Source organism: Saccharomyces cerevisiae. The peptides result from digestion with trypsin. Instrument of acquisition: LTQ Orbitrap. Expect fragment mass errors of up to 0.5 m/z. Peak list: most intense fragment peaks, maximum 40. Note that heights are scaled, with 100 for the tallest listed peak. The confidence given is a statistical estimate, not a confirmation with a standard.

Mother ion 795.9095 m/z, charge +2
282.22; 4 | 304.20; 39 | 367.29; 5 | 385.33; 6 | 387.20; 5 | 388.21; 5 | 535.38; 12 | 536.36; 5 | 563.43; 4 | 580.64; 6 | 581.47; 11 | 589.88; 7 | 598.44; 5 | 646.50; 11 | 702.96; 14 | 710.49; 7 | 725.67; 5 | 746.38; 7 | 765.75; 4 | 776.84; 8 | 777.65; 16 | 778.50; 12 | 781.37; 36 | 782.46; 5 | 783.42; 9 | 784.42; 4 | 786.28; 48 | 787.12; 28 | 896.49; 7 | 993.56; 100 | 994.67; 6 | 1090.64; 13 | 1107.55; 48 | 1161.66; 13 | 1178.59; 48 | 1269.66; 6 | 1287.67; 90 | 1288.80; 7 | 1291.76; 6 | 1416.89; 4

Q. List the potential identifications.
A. VSLIANPDAYKDER 99%

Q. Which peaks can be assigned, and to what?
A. [(282.22, "b3-H2O"), (304.20, "y2"), (385.33, "a4"), (581.47, "b6-NH3 or y10-NH3²⁺"), (589.88, "y10²⁺"), (598.44, "b6"), (646.50, "y11²⁺"), (702.96, "y12²⁺"), (710.49, "y5"), (746.38, "y13²⁺"), (781.37, "y6"), (896.49, "y7"), (993.56, "y8"), (994.67, "y8 iso1"), (1090.64, "y9-NH3"), (1107.55, "y9"), (1161.66, "y10-NH3"), (1178.59, "y10"), (1269.66, "b12-H2O"), (1287.67, "b12"), (1288.80, "b12 iso1"), (1291.76, "y11"), (1416.89, "b13")]

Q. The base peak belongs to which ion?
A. The peak at m/z 993.56 comes from y8, that is, the last 8 residues (PDAYKDER), charge 1+.